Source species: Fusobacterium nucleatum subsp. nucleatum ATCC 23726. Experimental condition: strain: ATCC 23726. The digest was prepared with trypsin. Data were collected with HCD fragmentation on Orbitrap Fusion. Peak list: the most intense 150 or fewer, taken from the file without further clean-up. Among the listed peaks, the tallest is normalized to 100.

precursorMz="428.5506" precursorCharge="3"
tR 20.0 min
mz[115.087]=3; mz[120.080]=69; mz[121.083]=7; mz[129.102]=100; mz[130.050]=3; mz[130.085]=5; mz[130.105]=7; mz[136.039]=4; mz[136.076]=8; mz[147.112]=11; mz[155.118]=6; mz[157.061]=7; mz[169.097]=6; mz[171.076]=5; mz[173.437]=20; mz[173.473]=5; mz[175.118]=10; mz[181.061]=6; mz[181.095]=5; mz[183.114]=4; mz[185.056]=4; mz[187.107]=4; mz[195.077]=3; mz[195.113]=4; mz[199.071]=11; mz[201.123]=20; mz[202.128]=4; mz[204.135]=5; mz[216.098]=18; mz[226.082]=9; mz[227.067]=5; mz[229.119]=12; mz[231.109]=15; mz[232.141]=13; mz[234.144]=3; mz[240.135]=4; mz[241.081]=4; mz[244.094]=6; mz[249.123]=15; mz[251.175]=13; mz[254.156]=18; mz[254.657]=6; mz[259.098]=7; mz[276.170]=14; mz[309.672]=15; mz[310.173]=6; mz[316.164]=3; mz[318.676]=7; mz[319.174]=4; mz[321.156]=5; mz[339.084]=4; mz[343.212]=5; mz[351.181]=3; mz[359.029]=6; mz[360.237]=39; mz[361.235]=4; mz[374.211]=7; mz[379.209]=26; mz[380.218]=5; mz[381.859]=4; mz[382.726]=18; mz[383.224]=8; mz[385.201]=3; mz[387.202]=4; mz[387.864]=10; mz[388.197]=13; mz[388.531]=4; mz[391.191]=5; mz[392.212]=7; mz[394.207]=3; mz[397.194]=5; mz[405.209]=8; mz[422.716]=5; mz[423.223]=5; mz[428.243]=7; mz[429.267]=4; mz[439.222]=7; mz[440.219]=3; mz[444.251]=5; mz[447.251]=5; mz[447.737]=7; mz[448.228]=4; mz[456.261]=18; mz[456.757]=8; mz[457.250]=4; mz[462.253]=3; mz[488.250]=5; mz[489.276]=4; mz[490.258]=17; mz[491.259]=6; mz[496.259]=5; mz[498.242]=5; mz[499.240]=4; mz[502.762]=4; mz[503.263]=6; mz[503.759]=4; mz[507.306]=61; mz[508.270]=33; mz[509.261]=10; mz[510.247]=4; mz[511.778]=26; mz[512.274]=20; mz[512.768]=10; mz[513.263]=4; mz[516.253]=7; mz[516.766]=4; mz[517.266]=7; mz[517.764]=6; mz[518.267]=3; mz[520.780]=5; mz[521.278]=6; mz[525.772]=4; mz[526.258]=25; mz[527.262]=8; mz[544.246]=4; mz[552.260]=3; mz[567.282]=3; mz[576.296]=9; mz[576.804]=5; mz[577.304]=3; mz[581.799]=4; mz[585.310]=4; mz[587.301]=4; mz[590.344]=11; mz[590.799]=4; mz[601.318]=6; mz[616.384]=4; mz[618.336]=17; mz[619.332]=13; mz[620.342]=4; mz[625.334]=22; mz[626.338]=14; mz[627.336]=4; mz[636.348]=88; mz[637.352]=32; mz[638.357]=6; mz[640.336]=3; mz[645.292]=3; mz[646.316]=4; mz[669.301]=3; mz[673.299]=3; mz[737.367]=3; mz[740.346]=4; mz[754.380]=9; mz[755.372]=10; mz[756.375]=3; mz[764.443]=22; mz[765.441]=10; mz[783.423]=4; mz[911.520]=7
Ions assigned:
147.112 y1 +K
360.237 y3 +GR
507.306 y4 +F
254.156 y4++
636.348 y5 +E
318.676 y5++
764.443 y6 +K
382.726 y6++
911.520 y7 +F
456.261 y7++
520.780 y8++ +E
244.094 b2 +NE
129.102 y1-H2O
130.085 y1-NH3
343.212 y3-NH3
618.336 y5-H2O
309.672 y5-H2O++
374.211 y6-NH3++
447.251 y7-H2O++
511.778 y8-H2O++
576.296 y9-H2O++
226.082 b2-H2O
227.067 b2-NH3
216.098 a2
276.170 internal-FK
120.080 Imm-F
121.083 Imm-F M+1
130.105 y1-H2O M+1
254.657 y4++ M+1
310.173 y5-H2O++ M+1
383.224 y6++ M+1
521.278 y8++ M+1
637.352 y5 M+1
638.357 y5 M+2
765.441 y6 M+1
Shortlist: {"NEEFKEFGRK": "99%"}
PTMs: none
Calculated monoisotopic mass: 1282.6306 Da
Precursor mass error: -0.5 ppm
Matched intensity: 47%
Backbone bonds with an ion: 7 of 9
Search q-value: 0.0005
Neutral mass: 1282.630 Da